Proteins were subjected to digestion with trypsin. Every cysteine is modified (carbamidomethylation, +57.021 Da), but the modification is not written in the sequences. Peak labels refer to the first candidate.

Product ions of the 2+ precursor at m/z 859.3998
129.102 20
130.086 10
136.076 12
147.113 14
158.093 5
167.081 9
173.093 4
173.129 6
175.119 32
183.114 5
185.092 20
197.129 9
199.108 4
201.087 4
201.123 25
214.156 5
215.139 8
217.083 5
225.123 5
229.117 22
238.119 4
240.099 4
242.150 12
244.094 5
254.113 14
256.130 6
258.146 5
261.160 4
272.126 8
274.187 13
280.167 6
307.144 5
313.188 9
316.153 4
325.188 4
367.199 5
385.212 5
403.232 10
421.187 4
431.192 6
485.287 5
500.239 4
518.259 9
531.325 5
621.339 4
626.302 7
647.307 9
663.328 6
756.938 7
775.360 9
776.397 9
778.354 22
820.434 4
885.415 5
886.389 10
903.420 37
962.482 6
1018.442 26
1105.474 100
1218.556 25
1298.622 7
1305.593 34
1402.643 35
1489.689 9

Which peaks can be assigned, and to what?
y1: 175.119
y2: 274.187
y3: 403.232
y4: 518.259
y5: 647.307
y6: 775.360
y7: 903.420
y8: 1018.442
y9: 1105.474
y10: 1218.556
y11: 1305.593
y12: 1402.643
y13: 1489.689
b2: 229.117
b3: 316.153
b5: 500.239
y1-NH3: 158.093
y7-H2O: 885.415
y7-NH3: 886.389
a2: 201.123
internal-SP-H2O: 167.081
internal-SP: 185.092
internal-ES: 217.083
internal-DQ: 244.094
internal-SPS-H2O: 254.113
internal-SPS: 272.126
internal-SPSI: 385.212

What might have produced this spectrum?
{"VESPSISDQQEDEVR": 0.99}

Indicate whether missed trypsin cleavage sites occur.
The peptide contains none.

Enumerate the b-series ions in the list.
b2, b3 and b5.

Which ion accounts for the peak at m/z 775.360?
For m/z 775.360, the assignment is y6: the last 6 residues (QEDEVR), charge 1+.

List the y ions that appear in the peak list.
y1, y2, y3, y4, y5, y6, y7, y8, y9, y10, y11, y12 and y13.